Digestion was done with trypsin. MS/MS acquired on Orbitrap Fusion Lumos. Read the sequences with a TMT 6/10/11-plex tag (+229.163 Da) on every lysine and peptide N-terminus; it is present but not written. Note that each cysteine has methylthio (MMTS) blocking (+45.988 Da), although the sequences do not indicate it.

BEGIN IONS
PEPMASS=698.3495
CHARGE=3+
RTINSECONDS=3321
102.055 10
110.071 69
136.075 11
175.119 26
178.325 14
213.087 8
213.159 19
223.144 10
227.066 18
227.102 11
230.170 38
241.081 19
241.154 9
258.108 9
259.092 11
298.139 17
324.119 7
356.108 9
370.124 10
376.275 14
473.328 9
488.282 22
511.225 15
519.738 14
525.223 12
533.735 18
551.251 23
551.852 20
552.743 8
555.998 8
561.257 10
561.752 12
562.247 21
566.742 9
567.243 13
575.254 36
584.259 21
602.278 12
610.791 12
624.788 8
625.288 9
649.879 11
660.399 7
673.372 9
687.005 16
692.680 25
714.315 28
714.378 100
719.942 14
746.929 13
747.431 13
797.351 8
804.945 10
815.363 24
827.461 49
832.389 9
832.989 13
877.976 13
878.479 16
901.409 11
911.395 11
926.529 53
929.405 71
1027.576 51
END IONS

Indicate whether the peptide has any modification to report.
No, none to report.

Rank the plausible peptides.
{"TCAYTNHTVLPEALER": "very high, 99%"}

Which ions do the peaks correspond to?
102.055,E immonium
110.071,H immonium
136.075,Y immonium
175.119,y1
213.159,int. VL
227.102,int. PE
230.170,tag ion
298.139,int. PEA
488.282,y4
525.223,b7-NH3^2
533.735,b7^2
551.251,b3
575.254,b8-H2O^2
584.259,b8^2
624.788,b9-H2O^2
625.288,b9-H2O^2+i
692.680,prec-NH3^3
714.315,b4
714.378,y6
797.351,b5-H2O
815.363,b5
827.461,y7
901.409,a6
911.395,b6-H2O
926.529,y8
929.405,b6
1027.576,y9

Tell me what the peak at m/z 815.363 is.
For m/z 815.363, the assignment is b5: the first 5 residues (TCAYT), charge 1+.

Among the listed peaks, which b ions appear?
b3, b4, b5, b6, b7 and b8.

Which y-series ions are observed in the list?
y1, y4, y6, y7, y8 and y9.